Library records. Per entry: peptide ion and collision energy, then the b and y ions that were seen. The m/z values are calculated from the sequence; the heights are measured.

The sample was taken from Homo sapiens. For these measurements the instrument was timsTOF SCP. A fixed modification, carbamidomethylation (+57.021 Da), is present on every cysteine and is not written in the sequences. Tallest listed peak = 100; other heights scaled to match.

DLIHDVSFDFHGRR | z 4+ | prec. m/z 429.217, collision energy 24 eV
[336.688, 100] y5 2+
[388.242, 66] y3
[394.202, 72] y6 2+
[467.736, 53] y7 2+
[511.252, 85] y8 2+
[525.300, 7] y4
[560.786, 77] y9 2+
[594.288, 26] b5
[595.280, 49] b10 2+
[618.299, 93] y10 2+
[686.829, 67] y11 2+
[770.371, 23] b13 2+

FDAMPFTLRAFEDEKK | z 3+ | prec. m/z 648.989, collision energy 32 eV
[263.103, 45] b2
[275.208, 41] y2
[334.140, 83] b3
[404.250, 89] y3
[618.833, 55] y10 2+
[648.320, 40] y5
[649.324, 81] b11 2+
[692.367, 52] y11 2+
[740.893, 100] y12 2+
[806.414, 53] y13 2+
[841.932, 74] y14 2+
[899.446, 54] y15 2+
[899.927, 15] b15 2+

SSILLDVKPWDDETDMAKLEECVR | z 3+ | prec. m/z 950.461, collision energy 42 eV
[288.155, 47] b3
[401.239, 78] b4
[434.218, 68] y3
[514.324, 68] b5
[563.261, 28] y4
[568.284, 68] y9 2+
[629.350, 50] b6
[692.303, 49] y5
[740.842, 100] y12 2+
[805.387, 51] y6
[856.514, 20] b8
[857.912, 98] b15 2+
[933.482, 46] y7
[948.909, 39] y15 2+
[997.435, 85] y16 2+
[1061.483, 14] y17 2+
[1225.072, 48] y20 2+

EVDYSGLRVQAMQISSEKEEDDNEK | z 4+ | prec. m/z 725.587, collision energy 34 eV
[344.145, 47] b3
[390.198, 48] y3
[439.672, 38] y7 2+
[503.720, 100] y8 2+
[505.225, 59] y4
[568.241, 46] y9 2+
[574.291, 11] b10 2+
[620.252, 71] y5
[655.273, 42] y11 2+
[711.815, 44] y12 2+
[739.359, 63] b13 2+
[749.295, 50] y6
[775.844, 67] y13 2+
[841.365, 41] y14 2+
[878.337, 39] y7
[1006.432, 17] y8